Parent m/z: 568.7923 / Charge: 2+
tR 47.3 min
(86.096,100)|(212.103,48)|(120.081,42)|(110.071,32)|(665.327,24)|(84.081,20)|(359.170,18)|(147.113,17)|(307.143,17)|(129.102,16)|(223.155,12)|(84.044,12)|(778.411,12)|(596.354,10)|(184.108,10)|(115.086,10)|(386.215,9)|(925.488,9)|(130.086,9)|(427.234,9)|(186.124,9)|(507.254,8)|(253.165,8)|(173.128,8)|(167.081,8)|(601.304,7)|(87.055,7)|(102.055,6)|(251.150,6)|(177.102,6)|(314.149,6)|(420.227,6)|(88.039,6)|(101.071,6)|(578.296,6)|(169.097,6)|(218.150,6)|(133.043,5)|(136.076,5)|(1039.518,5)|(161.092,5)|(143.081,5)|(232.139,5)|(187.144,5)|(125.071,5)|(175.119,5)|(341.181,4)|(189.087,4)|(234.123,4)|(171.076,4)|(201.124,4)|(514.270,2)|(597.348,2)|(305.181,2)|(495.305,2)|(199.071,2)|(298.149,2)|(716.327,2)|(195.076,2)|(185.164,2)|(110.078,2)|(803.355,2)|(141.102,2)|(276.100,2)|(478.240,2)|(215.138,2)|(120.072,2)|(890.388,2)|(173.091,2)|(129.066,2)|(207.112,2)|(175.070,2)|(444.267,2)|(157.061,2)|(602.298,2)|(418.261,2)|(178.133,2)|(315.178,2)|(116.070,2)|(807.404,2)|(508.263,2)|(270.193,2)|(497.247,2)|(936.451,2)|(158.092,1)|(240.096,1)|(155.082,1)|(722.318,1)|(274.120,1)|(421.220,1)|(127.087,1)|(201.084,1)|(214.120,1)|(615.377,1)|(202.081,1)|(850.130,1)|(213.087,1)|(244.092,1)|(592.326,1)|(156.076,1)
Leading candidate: PNFLSASLC(cam)K
Certainty: very strong
Calculated monoisotopic mass: 1135.5696 Da | Bond coverage: 9 of 9 | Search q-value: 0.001 | Measured neutral mass: 1135.570 Da
Fragment ions: imm. K-NH3 (84.081), imm. L/I (86.096), imm. N (87.055), imm. F (120.081), y1-H2O (129.102), y1-NH3 (130.086), imm. C(cam) (133.043), y1 (147.113), int LS-CO (173.128), a2 (184.108), b2-NH3 (195.076), int LS (201.124), b2 (212.103), int LC(cam) (274.120), y2 (307.143), b3 (359.170), y3 (420.227), y4 (507.254), y5 (578.296), y6 (665.327), y7 (778.411), y8 (925.488), y9 (1039.518)

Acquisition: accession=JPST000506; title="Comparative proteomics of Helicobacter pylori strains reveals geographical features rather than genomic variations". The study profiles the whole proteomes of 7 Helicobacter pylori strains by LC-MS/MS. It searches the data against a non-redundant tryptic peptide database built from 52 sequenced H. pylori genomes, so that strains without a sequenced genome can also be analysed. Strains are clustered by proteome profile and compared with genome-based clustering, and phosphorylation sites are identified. Experimental condition: organism: Helicobacter pylori. Digestion was done with trypsin.